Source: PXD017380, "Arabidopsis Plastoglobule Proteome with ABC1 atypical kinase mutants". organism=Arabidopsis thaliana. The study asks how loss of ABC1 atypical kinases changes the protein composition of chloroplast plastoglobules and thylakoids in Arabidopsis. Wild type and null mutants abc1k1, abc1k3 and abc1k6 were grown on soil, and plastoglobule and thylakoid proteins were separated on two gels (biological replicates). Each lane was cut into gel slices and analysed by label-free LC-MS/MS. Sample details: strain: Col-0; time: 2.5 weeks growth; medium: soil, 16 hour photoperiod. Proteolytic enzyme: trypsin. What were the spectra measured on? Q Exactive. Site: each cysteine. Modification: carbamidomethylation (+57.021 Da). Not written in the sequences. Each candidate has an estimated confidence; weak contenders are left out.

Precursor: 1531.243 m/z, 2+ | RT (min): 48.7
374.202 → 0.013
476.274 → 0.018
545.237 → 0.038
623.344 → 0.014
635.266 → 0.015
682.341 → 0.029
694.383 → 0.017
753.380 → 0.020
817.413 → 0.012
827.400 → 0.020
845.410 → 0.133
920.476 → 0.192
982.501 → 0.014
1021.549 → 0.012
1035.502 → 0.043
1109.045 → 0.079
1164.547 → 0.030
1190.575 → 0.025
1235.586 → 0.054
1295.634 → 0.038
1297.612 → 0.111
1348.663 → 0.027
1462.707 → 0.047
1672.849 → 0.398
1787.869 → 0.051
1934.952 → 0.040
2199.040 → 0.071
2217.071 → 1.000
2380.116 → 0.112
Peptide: GEGLDPLYPGGAFDPLNLAEDPEAFSELK (confidence 99%)
Modifications: none
Theoretical neutral mass: 3060.4604 Da
Observed mass: 3060.471 Da
Peptide ends: one end was not made by the enzyme
Order not shown by the fragments: G1-D5, P6-L7, P9-A12, P15-L16, P22-E23, S26-K29
Explained peaks:
476.274	y4+
623.344	y5+
694.383	y6+
920.476	y8+
1035.502	y9+
1164.547	y10+
1235.586	y11+
1348.663	y12+
1462.707	y13+
1672.849	y15+
1787.869	y16+
1934.952	y17+
2217.071	y21+
1109.045	y21++
2380.116	y22+
1190.575	y22++
1295.634	y24++
682.341	b7+
845.410	b8+
2199.040	y21-H2O+
827.400	b8-H2O+
817.413	a8+
545.237	PGGAFD internal